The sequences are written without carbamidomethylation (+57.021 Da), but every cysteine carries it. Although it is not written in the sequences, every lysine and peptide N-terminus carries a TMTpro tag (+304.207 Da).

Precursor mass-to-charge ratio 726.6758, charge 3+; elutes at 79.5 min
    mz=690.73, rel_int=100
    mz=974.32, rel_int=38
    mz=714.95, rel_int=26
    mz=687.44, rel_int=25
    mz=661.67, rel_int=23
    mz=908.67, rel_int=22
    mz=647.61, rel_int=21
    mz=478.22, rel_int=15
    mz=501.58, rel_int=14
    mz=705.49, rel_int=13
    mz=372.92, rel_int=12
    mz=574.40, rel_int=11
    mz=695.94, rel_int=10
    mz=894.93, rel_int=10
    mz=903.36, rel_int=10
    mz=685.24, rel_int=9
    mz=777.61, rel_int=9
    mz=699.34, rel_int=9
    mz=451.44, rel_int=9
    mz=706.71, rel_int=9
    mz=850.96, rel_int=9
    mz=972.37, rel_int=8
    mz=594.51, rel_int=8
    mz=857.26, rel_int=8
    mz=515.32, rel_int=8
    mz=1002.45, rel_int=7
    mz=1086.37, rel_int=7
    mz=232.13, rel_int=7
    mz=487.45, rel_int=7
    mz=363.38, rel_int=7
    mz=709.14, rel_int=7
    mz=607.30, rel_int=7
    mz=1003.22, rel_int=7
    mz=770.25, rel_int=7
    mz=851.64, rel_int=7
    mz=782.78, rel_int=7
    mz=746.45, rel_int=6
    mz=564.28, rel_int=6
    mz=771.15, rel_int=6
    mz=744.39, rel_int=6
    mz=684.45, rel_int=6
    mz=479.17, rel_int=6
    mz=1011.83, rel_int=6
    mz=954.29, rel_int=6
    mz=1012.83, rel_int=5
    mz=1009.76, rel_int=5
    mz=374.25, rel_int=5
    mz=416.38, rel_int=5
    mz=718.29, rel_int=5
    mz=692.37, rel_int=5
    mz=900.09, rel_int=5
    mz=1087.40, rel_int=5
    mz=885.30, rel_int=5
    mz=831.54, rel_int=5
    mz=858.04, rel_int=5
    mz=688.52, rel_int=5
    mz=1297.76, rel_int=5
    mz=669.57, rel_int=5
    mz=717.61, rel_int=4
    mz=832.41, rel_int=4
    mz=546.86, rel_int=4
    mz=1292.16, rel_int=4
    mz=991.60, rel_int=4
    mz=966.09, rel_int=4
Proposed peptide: VGLIGSCTNSS[Formyl]YEDMGR, 0.50; alternatively VGLIGSCTNS[Formyl]SYEDMGR, 0.35
Same sequence; the site is what is uncertain.
Precursor neutral mass: 2177.006 Da
Peak assignments (top candidate):
    mz=690.73, rel_int=100, id=none
    mz=974.32, rel_int=38, id=b15 2+
    mz=714.95, rel_int=26, id=none
    mz=687.44, rel_int=25, id=b4
    mz=661.67, rel_int=23, id=none
    mz=908.67, rel_int=22, id=b14 2+
    mz=647.61, rel_int=21, id=b10 2+
    mz=478.22, rel_int=15, id=y4
    mz=501.58, rel_int=14, id=none
    mz=705.49, rel_int=13, id=none
    mz=372.92, rel_int=12, id=b5 2+
    mz=574.40, rel_int=11, id=b3
    mz=695.94, rel_int=10, id=b11-H2O 2+
    mz=894.93, rel_int=10, id=none
    mz=903.36, rel_int=10, id=none
    mz=685.24, rel_int=9, id=none
    mz=777.61, rel_int=9, id=b12-H2O 2+
    mz=699.34, rel_int=9, id=none
    mz=451.44, rel_int=9, id=none
    mz=706.71, rel_int=9, id=none
    mz=850.96, rel_int=9, id=none
    mz=972.37, rel_int=8, id=y8
    mz=594.51, rel_int=8, id=y10 2+
    mz=857.26, rel_int=8, id=none
    mz=515.32, rel_int=8, id=none
    mz=1002.45, rel_int=7, id=b16 2+
    mz=1086.37, rel_int=7, id=y9
    mz=232.13, rel_int=7, id=y2
    mz=487.45, rel_int=7, id=none
    mz=363.38, rel_int=7, id=y3
    mz=709.14, rel_int=7, id=none
    mz=607.30, rel_int=7, id=y5
    mz=1003.22, rel_int=7, id=none
    mz=770.25, rel_int=7, id=y6
    mz=851.64, rel_int=7, id=none
    mz=782.78, rel_int=7, id=none
    mz=746.45, rel_int=6, id=y13 2+
    mz=564.28, rel_int=6, id=none
    mz=771.15, rel_int=6, id=none
    mz=744.39, rel_int=6, id=b5
    mz=684.45, rel_int=6, id=none
    mz=479.17, rel_int=6, id=y4 13C
    mz=1011.83, rel_int=6, id=none
    mz=954.29, rel_int=6, id=none
    mz=1012.83, rel_int=5, id=none
    mz=1009.76, rel_int=5, id=none
    mz=374.25, rel_int=5, id=none
    mz=416.38, rel_int=5, id=none
    mz=718.29, rel_int=5, id=none
    mz=692.37, rel_int=5, id=none
    mz=900.09, rel_int=5, id=none
    mz=1087.40, rel_int=5, id=y9 13C
    mz=885.30, rel_int=5, id=y7
    mz=831.54, rel_int=5, id=b6
    mz=858.04, rel_int=5, id=none
    mz=688.52, rel_int=5, id=b4 13C
    mz=1297.76, rel_int=5, id=none
    mz=669.57, rel_int=5, id=none
    mz=717.61, rel_int=4, id=none
    mz=832.41, rel_int=4, id=none
    mz=546.86, rel_int=4, id=b8 2+
    mz=1292.16, rel_int=4, id=none
    mz=991.60, rel_int=4, id=b7
    mz=966.09, rel_int=4, id=none

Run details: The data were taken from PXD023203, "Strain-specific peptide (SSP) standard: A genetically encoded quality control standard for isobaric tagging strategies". The analysed material came from Mus musculus. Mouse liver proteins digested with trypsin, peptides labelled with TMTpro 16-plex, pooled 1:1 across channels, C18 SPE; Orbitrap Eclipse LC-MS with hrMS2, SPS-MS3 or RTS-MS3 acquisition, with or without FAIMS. The sample: material: liver; mixed channels: liver from 8 mouse strains (129S1/SvImJ, A/J, C57BL/6J, CAST/EiJ, NOD/ShiLtJ, NZO/HlLtJ, PWK/PhJ, WSB/EiJ). The protein sample was treated with trypsin for digestion. Instrument = Orbitrap Eclipse; fragmentation = CID. Fragments were measured at unit resolution, so match them within 0.5 m/z.